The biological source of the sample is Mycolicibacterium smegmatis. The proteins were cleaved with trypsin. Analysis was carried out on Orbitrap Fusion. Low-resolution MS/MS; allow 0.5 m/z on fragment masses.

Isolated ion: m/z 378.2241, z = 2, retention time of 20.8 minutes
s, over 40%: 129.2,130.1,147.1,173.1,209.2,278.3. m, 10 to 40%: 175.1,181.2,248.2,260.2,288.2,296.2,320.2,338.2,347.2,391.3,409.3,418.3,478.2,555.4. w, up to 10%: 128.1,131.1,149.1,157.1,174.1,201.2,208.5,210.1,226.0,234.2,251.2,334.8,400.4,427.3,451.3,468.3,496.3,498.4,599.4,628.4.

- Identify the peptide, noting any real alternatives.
  1. SLHASIK | 99%

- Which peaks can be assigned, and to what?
  y1-H2O+ (129.2), y1+ (147.1), a2+ (173.1), b2+ (201.2), y2+ (260.2), y5++ (278.3), b3-H2O+ (320.2), y6++ (334.8), b3+ (338.2), y3+ (347.2), b4-H2O+ (391.3), y4-H2O+ (400.4), b4+ (409.3), y4+ (418.3), a5+ (468.3), b5-H2O+ (478.2), b5+ (496.3), y5+ (555.4)

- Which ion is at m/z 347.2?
  Assignment for m/z 347.2: y3+, i.e. the last 3 residues (SIK), charge 1+.

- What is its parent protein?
  2-succinyl-5-enolpyruvyl-6-hydroxy-3-cyclohexene-1-carboxylate synthase (menD, A0QRG5), residues 537 to 543.